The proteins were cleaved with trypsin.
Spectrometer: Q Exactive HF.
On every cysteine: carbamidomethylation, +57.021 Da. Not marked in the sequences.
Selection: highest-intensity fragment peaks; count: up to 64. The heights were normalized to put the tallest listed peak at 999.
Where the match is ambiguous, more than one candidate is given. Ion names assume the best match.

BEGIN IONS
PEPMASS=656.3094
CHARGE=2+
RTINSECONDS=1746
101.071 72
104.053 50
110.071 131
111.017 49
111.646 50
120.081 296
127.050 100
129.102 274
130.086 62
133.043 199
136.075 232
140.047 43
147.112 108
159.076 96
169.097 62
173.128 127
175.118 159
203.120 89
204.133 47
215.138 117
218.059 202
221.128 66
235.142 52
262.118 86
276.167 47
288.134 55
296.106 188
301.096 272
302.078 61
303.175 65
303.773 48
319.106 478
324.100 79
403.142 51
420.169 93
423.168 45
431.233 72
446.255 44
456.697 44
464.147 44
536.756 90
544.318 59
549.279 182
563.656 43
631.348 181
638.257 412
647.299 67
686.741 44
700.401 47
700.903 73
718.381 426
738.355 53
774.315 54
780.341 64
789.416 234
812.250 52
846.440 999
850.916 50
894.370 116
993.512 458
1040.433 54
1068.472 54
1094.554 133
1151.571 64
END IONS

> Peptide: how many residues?
A total of 12 residues.

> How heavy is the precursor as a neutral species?
1310.604 Da = 2 × (m/z − 1.00728).

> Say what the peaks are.
175.118 = y1 +R; 303.175 = y2 +Q; 431.233 = y3 +Q; 544.318 = y4 +L; 631.348 = y5 +S; 718.381 = y6 +S; 789.416 = y7 +A; 846.440 = y8 +G; 993.512 = y9 +F; 1094.554 = y10 +T; 1151.571 = y11 +G; 218.059 = b2 +CG; 319.106 = b3 +T; 301.096 = b3-H2O; 133.043 = a1; 647.299 = parent-H2O^2+; 159.076 = internal GT; 101.071 = Imm-Q; 120.081 = Imm-F

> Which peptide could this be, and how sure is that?
CGTFGASSLQQR, 99%

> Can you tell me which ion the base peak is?
Peak m/z 846.440 -> y8: the last 8 residues (GASSLQQR), charge 1+.

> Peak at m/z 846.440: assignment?
The ion at m/z 846.440 is y8, corresponding to the last 8 residues (GASSLQQR), charge 1+.

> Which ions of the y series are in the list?
y1, y2, y3, y4, y5, y6, y7, y8, y9, y10 and y11.

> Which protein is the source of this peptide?
Dynein axonemal assembly factor 10 (LOC116291577, A0A6P8HPL1, Actinia tenebrosa), residues 67 to 78.